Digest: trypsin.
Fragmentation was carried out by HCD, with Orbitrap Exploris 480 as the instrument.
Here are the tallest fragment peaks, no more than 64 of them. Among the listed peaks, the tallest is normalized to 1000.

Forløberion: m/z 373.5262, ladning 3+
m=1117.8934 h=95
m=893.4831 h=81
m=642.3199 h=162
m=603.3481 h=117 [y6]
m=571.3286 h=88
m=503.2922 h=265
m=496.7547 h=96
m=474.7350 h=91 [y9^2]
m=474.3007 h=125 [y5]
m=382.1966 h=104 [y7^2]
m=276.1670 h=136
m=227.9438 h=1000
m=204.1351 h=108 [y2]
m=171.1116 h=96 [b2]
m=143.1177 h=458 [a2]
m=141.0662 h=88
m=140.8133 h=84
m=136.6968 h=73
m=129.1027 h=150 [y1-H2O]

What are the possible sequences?
AVANC(+57.02)EAAKGK (0.99)

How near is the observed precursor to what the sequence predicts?
Compared with the calculated m/z (373.5256), the error amounts to +1.6 ppm.

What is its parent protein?
Fructose-bisphosphate aldolase (Aldob, G5ANC4, Heterocephalus glaber), residues 332 to 342.

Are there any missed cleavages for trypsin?
Yes: after K9 (1 in all).

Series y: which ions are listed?
y2, y5, y6, y7 and y9.